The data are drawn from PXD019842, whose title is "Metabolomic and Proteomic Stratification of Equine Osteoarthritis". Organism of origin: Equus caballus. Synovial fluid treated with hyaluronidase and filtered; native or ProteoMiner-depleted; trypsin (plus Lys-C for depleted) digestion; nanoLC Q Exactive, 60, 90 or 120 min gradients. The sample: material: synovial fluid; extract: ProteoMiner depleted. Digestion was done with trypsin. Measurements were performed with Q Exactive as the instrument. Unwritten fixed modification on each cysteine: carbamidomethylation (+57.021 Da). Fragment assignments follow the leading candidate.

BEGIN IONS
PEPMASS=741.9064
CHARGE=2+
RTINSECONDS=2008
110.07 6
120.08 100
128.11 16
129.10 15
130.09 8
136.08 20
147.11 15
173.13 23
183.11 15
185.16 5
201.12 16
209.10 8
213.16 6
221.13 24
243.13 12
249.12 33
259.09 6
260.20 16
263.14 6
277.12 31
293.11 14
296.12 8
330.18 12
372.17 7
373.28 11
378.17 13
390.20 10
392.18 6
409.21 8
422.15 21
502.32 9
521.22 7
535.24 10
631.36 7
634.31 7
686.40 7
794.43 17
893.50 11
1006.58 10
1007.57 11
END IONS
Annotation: y1 at 147.11; y2 at 260.20; y3 at 373.28; y4 at 502.32; y5 at 631.36; y6 at 794.43; y7 at 893.50; y8 at 1006.58; b2 at 201.12; y1-18 at 129.10; y1-17 at 130.09; b2-18 at 183.11; b3-18 at 330.18; a2 at 173.13; internal LV-28 at 185.16; internal LV at 213.16; internal TF-28 at 221.13; internal EL at 243.13; internal TF at 249.12; internal EE at 259.09; internal VY at 263.14; internal FE at 277.12; internal YE at 293.11; internal EEL at 372.17; internal TFE at 378.17; internal FEL at 390.20; internal VYE at 392.18; internal YEE at 422.15; internal VYEE at 521.22; internal YEEL at 535.24; imm F at 120.08; imm Y at 136.08; y8 iso1 at 1007.57
Call: VTFELVYEELLK
Chance of being right: 99%
Competing matches: nothing close
Modifications: none; Formula: C71H111N13O21; Monoisotopic mass: 1481.8017 Da; Precursor mass error: -2.4 ppm; Intensity explained: 90%; Protein: Inter-alpha-trypsin inhibitor heavy chain 4 (ITIH4, A0A3Q2H3F6); Position in protein: 216-227; Observed mass: 1481.798 Da; Order not fixed by the main ion series: V1-T2, F3-E4